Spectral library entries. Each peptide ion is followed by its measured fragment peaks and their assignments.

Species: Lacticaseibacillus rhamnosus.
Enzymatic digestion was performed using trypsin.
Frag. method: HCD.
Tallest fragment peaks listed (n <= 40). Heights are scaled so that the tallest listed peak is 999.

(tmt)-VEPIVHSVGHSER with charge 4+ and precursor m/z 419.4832
110.071 999 imm H
122.836 121
151.648 107
166.061 100
175.119 144 y1+
191.929 207
214.155 136
225.098 175 internal HS
228.882 116
228.896 93
230.170 274 tag ion
237.135 152 internal VH
248.181 117
250.679 190
264.630 94 y4++
293.140 114 y5++
303.483 89 y8+++
329.239 209 b1+
376.276 158
391.194 206 y3+
445.715 166 y8-H2O++
454.721 326 y8++
458.282 775 b2+
487.253 121
487.292 96 b7-H2O++
491.322 187
509.337 101
509.837 173
528.253 86 y4+
555.335 251 b3+
585.274 226 y5+
668.418 214 b4+
684.343 108 y6+
761.317 158
767.489 116 b5+
767.660 122
767.755 154
771.373 310 y7+
1325.488 129
1671.771 87
Confidence in the match: 99%

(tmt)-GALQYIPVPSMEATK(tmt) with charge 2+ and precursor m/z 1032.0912
114.677 93
114.733 126
122.837 85
122.843 80
191.937 107
228.890 240
230.170 459 tag ion
250.697 114
358.231 145 b2+
376.275 345 y1+
471.313 257 b3+
477.326 135 y2+
487.290 146
491.352 169
548.361 234 y3+
571.380 133 a4+
599.370 480 b4+
601.362 83
674.341 82
675.345 87
734.444 200 a5+
761.336 91
761.432 95
762.436 973 b5+
767.743 256
847.530 150 a6+
861.512 85
875.520 832 b6+
992.530 639 y7+
1023.582 319 prec-NH3++
1071.642 230 b8+
1188.649 999 y9+
1301.743 189 y10+
1325.417 86
1325.590 91
1353.482 92
1464.802 96 y11+
1905.055 87
1906.059 272
1907.028 231
Confidence in the match: 99%

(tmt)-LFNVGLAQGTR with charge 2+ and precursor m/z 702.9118
122.823 111
122.839 162
151.652 131
175.119 224 y1+
191.916 179
191.933 194
191.942 152
228.886 306
230.170 578 tag ion
248.611 128
250.682 203
250.697 177
315.260 249 a1+
343.254 367 b1+
487.231 109
487.281 231
490.325 150 b2+
491.320 148
491.362 171
491.409 131
604.370 137 b3+
688.390 174
693.910 124 prec-H2O++
694.399 304 prec-NH3++
760.457 176 b5+
761.303 132
761.391 169
767.724 403
767.798 164
801.457 136 y8+
873.543 168 b6+
915.503 194 y9+
944.577 218 b7+
1062.571 552 y10+
1175.647 164
1246.692 438
1247.692 999
1325.348 178
1353.573 147
1419.189 114
Confidence in the match: 99%

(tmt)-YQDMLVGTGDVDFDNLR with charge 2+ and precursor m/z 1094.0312
122.825 270
150.449 233
150.483 187
151.638 297
175.119 280 y1+
190.361 284
191.919 494
228.890 817
230.170 581 tag ion
250.657 224
250.673 467
365.240 189 a1+
393.235 337 b1+
402.246 481 y3+
487.324 419
491.303 488
491.374 210
521.294 286 b2+
636.317 999 b3+
664.341 833 y5+
761.390 266
761.484 402
767.360 499 b4+
767.672 788
878.438 291 y7+
880.445 422 b5+
979.518 453 b6+
1036.540 234 b7+
1049.541 311
1058.548 329
1208.557 387 y11+
1209.542 229
1307.622 313 y12+
1325.529 388
1421.719 190
1524.729 202
1552.739 328
2029.937 209
2032.362 218
2143.399 179
Confidence in the match: 99%

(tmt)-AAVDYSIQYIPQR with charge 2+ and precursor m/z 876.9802
136.076 211 imm Y
175.119 414 y1+
191.930 167
228.886 241
230.170 622 tag ion
250.691 194
273.212 250 a1+
301.208 534 b1+
372.244 602 b2+
383.203 508 y3-NH3+
400.230 672 y3+
409.717 130
466.259 152
471.313 236 b3+
487.297 153
491.369 154
513.315 144 y4+
586.340 825 b4+
749.404 180 b5+
761.424 141
767.711 269
804.439 131 y6+
818.422 162 b6-H2O+
836.433 311 b6+
868.472 152 prec-NH3++
950.522 126
1005.557 124
1077.582 433 b8+
1167.619 671 y9+
1240.641 383 b9+
1282.643 242 y10+
1283.644 274 y10+ iso1
1325.448 157
1354.725 250
1381.710 212 y11+
1452.754 298 y12+
1523.781 132
1524.788 218
1594.822 390
1595.827 999
Confidence in the match: 99%